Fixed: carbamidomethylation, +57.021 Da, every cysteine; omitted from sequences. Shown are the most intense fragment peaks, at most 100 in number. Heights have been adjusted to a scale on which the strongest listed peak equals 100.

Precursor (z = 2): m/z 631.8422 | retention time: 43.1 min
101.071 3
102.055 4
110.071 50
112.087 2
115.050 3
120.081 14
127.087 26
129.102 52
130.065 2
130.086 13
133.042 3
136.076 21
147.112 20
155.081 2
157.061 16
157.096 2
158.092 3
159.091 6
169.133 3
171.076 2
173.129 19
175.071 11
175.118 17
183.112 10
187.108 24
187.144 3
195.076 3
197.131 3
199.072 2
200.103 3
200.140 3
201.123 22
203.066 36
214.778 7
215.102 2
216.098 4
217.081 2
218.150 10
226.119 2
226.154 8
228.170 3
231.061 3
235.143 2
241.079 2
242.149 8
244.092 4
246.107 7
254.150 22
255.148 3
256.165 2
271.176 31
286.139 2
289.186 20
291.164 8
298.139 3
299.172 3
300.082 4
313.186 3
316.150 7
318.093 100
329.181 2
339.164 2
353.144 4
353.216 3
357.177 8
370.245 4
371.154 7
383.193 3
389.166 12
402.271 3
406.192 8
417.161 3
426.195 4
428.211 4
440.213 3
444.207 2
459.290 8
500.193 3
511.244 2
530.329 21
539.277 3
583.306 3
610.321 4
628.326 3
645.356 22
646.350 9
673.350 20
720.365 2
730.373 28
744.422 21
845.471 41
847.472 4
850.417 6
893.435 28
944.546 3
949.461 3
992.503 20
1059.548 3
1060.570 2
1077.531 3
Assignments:
129.102  y1-H2O
271.176  b2
893.435  y9
730.373  y8
187.108  y2-NH3
254.150  b2-NH3
136.076  imm. Y
673.350  y7
992.503  y10
147.112  y1
130.086  y1-NH3
389.166  y4-NH3
357.177  y8-NH3²⁺
406.192  y4
291.164  y3
316.150  LDS internal
370.245  b3
353.216  b3-NH3
1059.548  b10
298.139  LDS-H2O internal
383.193  PGLD internal
286.139  GLD internal
Shortlist: {"VK(+43.01)VYGPGLDSGK": 0.75, "(+43.01)-VKVYGPGLDSGK": 0.10}
From protein: Uncharacterized protein (DPMN_118122, A0A9D4JN80)
Protein positions: 2392-2403
Observed mass: 1261.670 Da

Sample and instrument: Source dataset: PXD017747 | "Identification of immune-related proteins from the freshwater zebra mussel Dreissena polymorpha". The sample derives from Dreissena polymorpha. For digestion, trypsin was used. The measurements were made on Q Exactive HF.